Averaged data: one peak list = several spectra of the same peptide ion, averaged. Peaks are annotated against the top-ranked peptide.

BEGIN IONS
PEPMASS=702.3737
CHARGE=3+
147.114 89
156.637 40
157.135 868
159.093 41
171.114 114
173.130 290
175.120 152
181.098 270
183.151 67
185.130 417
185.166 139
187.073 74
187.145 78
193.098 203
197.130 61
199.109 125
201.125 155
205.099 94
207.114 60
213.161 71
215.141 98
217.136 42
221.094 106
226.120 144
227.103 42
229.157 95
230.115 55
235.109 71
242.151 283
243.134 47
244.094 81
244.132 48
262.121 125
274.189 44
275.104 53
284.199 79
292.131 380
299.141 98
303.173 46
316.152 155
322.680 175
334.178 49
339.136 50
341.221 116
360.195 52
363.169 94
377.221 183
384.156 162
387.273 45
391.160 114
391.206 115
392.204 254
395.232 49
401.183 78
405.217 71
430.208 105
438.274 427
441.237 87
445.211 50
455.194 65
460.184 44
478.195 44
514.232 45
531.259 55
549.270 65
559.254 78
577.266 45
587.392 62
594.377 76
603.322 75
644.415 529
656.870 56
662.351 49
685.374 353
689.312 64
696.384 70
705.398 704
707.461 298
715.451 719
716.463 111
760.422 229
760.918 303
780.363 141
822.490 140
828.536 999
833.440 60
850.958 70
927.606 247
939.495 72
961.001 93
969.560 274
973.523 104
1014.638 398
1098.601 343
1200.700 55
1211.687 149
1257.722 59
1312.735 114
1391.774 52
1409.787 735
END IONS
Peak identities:
mz,ion
147.114,y1
157.135,a2
171.114,y3++
185.130,b2
242.151,b3
334.178,internal-LGY
341.221,y3
377.221,a4
384.156,internal-GYY
405.217,b4
438.274,y4
441.237,internal-PTIE
455.194,internal-YYQ
594.377,y5
656.870,y11++
705.398,y12++
707.461,y6
760.422,y13-H2O++
760.918,y13-NH3++
822.490,y7
850.958,y14++
961.001,y16++
969.560,y8
1098.601,y9
1211.687,y10
1312.735,y11
1391.774,y12-H2O
1409.787,y12
Top hit: ALGYYQPTIEFDLRPPPK
Estimated confidence: 99%
Lower-ranked matches: none
Modified residues: none
Theoretical neutral mass: 2104.0993 Da
Source protein: Translocation and assembly module subunit TamA (tamA, P0ADE4)
Residues: 71-88
Order not fixed by the main ion series: A1-L2, Y5-Q6

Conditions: This sample is of Escherichia coli origin. Fragmented by HCD.